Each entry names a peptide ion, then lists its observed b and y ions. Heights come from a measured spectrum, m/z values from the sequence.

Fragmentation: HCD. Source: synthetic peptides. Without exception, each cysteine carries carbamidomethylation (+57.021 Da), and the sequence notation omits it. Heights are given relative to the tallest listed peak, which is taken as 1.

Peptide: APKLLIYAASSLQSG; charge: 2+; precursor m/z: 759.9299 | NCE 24
636.444 -> 1.00 [b6] | 678.898 -> 0.71 [b13++] |
291.130 -> 0.70 [y3] | 799.508 -> 0.54 [b7] |
870.545 -> 0.46 [b8] | 941.582 -> 0.45 [b9] |
523.360 -> 0.44 [b5] | 722.414 -> 0.38 [b14++] |
883.416 -> 0.36 [y9] | 1228.730 -> 0.32 [b12] |
720.352 -> 0.27 [y8] | 1028.614 -> 0.27 [b10] |
578.278 -> 0.22 [y6] | 649.315 -> 0.21 [y7] |
1115.646 -> 0.21 [b11] | 163.071 -> 0.20 [y2] |
410.276 -> 0.15 [b4] | 404.214 -> 0.13 [y4] |
996.500 -> 0.13 [y10] | 297.192 -> 0.12 [b3] |
471.295 -> 0.12 [b9++] | 491.246 -> 0.11 [y5] |
614.869 -> 0.11 [b12++] | 1356.789 -> 0.10 [b13] |
724.411 -> 0.08 [y14++] | 435.776 -> 0.07 [b8++] |
514.811 -> 0.05 [b10++] | 169.097 -> 0.04 [b2] |
1109.584 -> 0.02 [y11] | 1350.763 -> 0.02 [y13]

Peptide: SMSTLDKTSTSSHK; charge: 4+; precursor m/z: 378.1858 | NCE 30
747.363 -> 1.00 [y7] | 646.315 -> 0.95 [y6] |
646.328 -> 0.95 [y12++] | 559.283 -> 0.53 [y5] |
147.113 -> 0.51 [y1] | 458.236 -> 0.48 [y4] |
495.746 -> 0.48 [y9++] | 438.233 -> 0.47 [y8++] |
552.288 -> 0.46 [y10++] | 371.204 -> 0.41 [y3] |
284.172 -> 0.39 [y2] | 219.080 -> 0.21 [b2] |
990.485 -> 0.14 [y9] | 602.812 -> 0.13 [y11++]

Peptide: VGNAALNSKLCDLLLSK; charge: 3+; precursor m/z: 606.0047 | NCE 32
858.969 -> 1.00 [y16++] | 234.145 -> 0.77 [y2] |
737.919 -> 0.73 [y13++] | 702.400 -> 0.64 [y12++] |
645.858 -> 0.53 [y11++] | 271.140 -> 0.48 [b3] |
961.539 -> 0.46 [y8] | 773.437 -> 0.46 [y14++] |
347.229 -> 0.42 [y3] | 157.097 -> 0.38 [b2] |
830.459 -> 0.38 [y15++] | 848.455 -> 0.34 [y7] |
573.397 -> 0.27 [y5] | 147.113 -> 0.18 [y1] |
1176.666 -> 0.18 [y10] | 588.836 -> 0.18 [y10++] |
1290.709 -> 0.18 [y11] | 342.177 -> 0.16 [b4] |
460.313 -> 0.16 [y4] | 1089.634 -> 0.13 [y9] |
688.424 -> 0.12 [y6] | 545.320 -> 0.09 [y9++] |
1403.793 -> 0.07 [y12] | 413.214 -> 0.06 [b5] |
481.273 -> 0.04 [y8++] | 526.298 -> 0.01 [b6] |
835.451 -> 0.01 [b16++]

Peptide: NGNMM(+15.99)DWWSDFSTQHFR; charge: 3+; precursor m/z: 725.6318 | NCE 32
1124.512 -> 1.00 [y9] | 175.119 -> 0.50 [y1] |
1037.480 -> 0.47 [y8] | 459.246 -> 0.46 [y3] |
775.385 -> 0.44 [y6] | 1310.591 -> 0.38 [y10] |
322.187 -> 0.36 [y2] | 655.799 -> 0.33 [y10++] |
922.453 -> 0.30 [y7] | 172.072 -> 0.28 [b2] |
286.115 -> 0.25 [b3] | 688.353 -> 0.24 [y5] |
806.352 -> 0.21 [y12++] | 748.839 -> 0.15 [y11++] |
562.760 -> 0.14 [y9++] | 587.305 -> 0.12 [y4] |
388.196 -> 0.12 [y6++] | 879.870 -> 0.12 [y13++] |
461.730 -> 0.09 [y7++] | 945.390 -> 0.08 [y14++]

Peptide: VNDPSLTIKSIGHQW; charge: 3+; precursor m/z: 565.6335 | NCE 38
214.119 -> 1.00 [b2] | 855.447 -> 0.82 [y7] |
727.352 -> 0.77 [y6] | 727.362 -> 0.77 [b7] |
527.236 -> 0.68 [y4] | 333.156 -> 0.67 [y2] |
683.878 -> 0.66 [y12++] | 1069.579 -> 0.62 [y9] |
470.215 -> 0.53 [y3] | 205.097 -> 0.42 [y1] |
329.146 -> 0.41 [b3] | 968.531 -> 0.36 [y8] |
968.541 -> 0.36 [b9] | 635.351 -> 0.27 [y11++] |
640.320 -> 0.26 [y5] | 1269.695 -> 0.19 [y11] |
591.835 -> 0.17 [y10++] | 1182.663 -> 0.15 [y10] |
535.293 -> 0.10 [y9++] | 428.227 -> 0.09 [y7++] |
741.391 -> 0.09 [y13++] | 1366.748 -> 0.09 [y12] |
798.412 -> 0.04 [y14++] | 484.769 -> 0.03 [y8++] |
484.774 -> 0.03 [b9++]

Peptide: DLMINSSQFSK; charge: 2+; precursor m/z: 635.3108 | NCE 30
797.379 -> 1.00 [y7] | 229.118 -> 0.98 [b2] |
910.463 -> 0.78 [y8] | 360.159 -> 0.47 [b3] |
1041.503 -> 0.33 [y9] | 147.113 -> 0.32 [y1] |
683.336 -> 0.23 [y6] | 234.145 -> 0.13 [y2] |
509.272 -> 0.11 [y4] | 381.213 -> 0.09 [y3]

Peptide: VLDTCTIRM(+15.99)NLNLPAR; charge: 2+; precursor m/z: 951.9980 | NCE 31
788.408 -> 1.00 [y13++] | 175.119 -> 0.69 [y1] |
944.498 -> 0.44 [y8] | 343.209 -> 0.43 [y3] |
456.293 -> 0.17 [y4] | 959.498 -> 0.16 [b8] |
797.463 -> 0.15 [y7] | 328.187 -> 0.12 [b3] |
1560.787 -> 0.11 [b13] | 213.160 -> 0.11 [b2] |
570.336 -> 0.10 [y5] | 780.897 -> 0.09 [b13++] |
683.420 -> 0.08 [y6] | 610.792 -> 0.06 [b10++]

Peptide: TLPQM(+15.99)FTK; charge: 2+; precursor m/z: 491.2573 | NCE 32
384.191 -> 1.00 [y6++] | 767.376 -> 0.80 [y6] |
215.139 -> 0.18 [b2] | 542.264 -> 0.11 [y4] |
670.323 -> 0.10 [y5] | 147.113 -> 0.06 [y1] |
395.229 -> 0.03 [y3] | 248.160 -> 0.03 [y2] |
440.733 -> 0.01 [y7++] | 335.665 -> 0.01 [y5++]

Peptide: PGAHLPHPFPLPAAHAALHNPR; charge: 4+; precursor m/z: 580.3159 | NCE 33
577.812 -> 1.00 [y11++] | 682.881 -> 0.84 [y13++] |
710.373 -> 0.47 [b7] | 707.395 -> 0.39 [y6] |
477.751 -> 0.31 [b9++] | 778.432 -> 0.31 [y7] |
155.081 -> 0.26 [b2] | 523.274 -> 0.25 [y4] |
355.690 -> 0.25 [b7++] | 175.119 -> 0.24 [y1] |
476.262 -> 0.23 [b5] | 702.383 -> 0.19 [b14++] |
636.358 -> 0.19 [y5] | 741.068 -> 0.19 [y21+++] |
756.415 -> 0.19 [y14++] | 226.119 -> 0.18 [b3] |
458.249 -> 0.18 [y8++] | 804.942 -> 0.16 [y15++] |
582.819 -> 0.15 [b11++] | 666.864 -> 0.15 [b13++] |
272.172 -> 0.13 [y2] | 404.217 -> 0.13 [b8++] |
634.355 -> 0.13 [y12++] | 514.277 -> 0.12 [b15+++] |
915.491 -> 0.11 [y8] | 529.286 -> 0.11 [y10++] |
1154.618 -> 0.11 [y11] | 363.178 -> 0.11 [b4] |
493.768 -> 0.10 [y9++] | 386.215 -> 0.09 [y3] |
561.635 -> 0.08 [b17+++] | 455.590 -> 0.08 [y13+++] |
536.963 -> 0.07 [y15+++] | 537.956 -> 0.06 [b16+++] |
389.720 -> 0.06 [y7++] | 385.544 -> 0.06 [y11+++] |
526.277 -> 0.06 [b10++] | 504.613 -> 0.05 [y14+++]

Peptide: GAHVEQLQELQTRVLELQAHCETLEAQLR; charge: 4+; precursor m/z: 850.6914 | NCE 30
266.125 -> 1.00 [b3] | 1012.524 -> 0.73 [y25+++] |
1119.546 -> 0.60 [y9] | 175.119 -> 0.47 [y1] |
959.516 -> 0.42 [y8] | 365.193 -> 0.40 [b4] |
628.806 -> 0.38 [y10++] | 830.473 -> 0.34 [y7] |
1045.547 -> 0.31 [y26+++] | 846.443 -> 0.26 [y21+++] |
1256.605 -> 0.19 [y10] | 288.203 -> 0.18 [y2] |
494.236 -> 0.18 [b5] | 664.325 -> 0.17 [y11++] |
487.299 -> 0.16 [y4] | 995.501 -> 0.15 [b26+++] |
616.341 -> 0.15 [y5] | 969.510 -> 0.14 [y24+++] |
729.425 -> 0.13 [y6] | 992.480 -> 0.12 [b9] |
784.896 -> 0.12 [y13++] | 735.378 -> 0.11 [b7] |
926.824 -> 0.11 [y23+++] | 1033.544 -> 0.10 [y17++] |
560.277 -> 0.10 [y9++] | 1105.564 -> 0.10 [b10] |
622.294 -> 0.10 [b6] | 863.437 -> 0.10 [b8] |
1455.701 -> 0.09 [y12] | 851.965 -> 0.09 [b15++] |
857.431 -> 0.09 [b22+++] | 568.313 -> 0.09 [b15+++] |
803.429 -> 0.08 [y20+++] | 129.066 -> 0.08 [b2]

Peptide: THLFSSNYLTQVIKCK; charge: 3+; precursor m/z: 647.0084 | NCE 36
239.114 -> 1.00 [b2] | 307.143 -> 0.65 [y2] |
876.497 -> 0.55 [y7] | 787.373 -> 0.51 [b7] |
352.198 -> 0.49 [b3] | 950.437 -> 0.46 [b8] |
435.238 -> 0.44 [y3] | 548.323 -> 0.36 [y4] |
647.391 -> 0.35 [y5] | 989.581 -> 0.19 [y8] |
775.449 -> 0.19 [y6] | 499.266 -> 0.14 [b4] |
673.330 -> 0.10 [b6] | 147.113 -> 0.09 [y1] |
438.752 -> 0.06 [y7++] | 586.298 -> 0.04 [b5] |
1063.521 -> 0.04 [b9]